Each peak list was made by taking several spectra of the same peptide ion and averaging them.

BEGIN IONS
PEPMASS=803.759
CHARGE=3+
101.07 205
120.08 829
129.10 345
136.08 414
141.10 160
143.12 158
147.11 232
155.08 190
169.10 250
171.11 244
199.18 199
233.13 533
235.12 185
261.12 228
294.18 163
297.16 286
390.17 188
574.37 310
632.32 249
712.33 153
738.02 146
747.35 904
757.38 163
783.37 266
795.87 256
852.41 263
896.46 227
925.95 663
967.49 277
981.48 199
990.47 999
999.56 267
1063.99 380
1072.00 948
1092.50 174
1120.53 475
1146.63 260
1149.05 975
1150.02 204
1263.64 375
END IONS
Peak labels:
147.11 → y1
712.33 → y5
783.37 → y6
896.46 → y7
967.49 → y8
1263.64 → y11
632.32 → y11²⁺
574.37 → b5
999.56 → b9
1146.63 → b10
129.10 → y1-H2O
199.18 → a2
297.16 → internal-PAQ
101.07 → imm(Q)
120.08 → imm(F)
136.08 → imm(Y)
Possible identities:
* LLPHIPAD[Methyl]QFPAQALAC[Carbamidomethyl]ELYK, 90%
Elemental formula: C112H173N27O30S
Monoisotopic mass: 2408.2562 Da
Bond coverage: 8 of 20
Source protein: Tryptophanase (tnaA, P0A853)

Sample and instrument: Sample organism: Escherichia coli. Note that fragmentation was by HCD.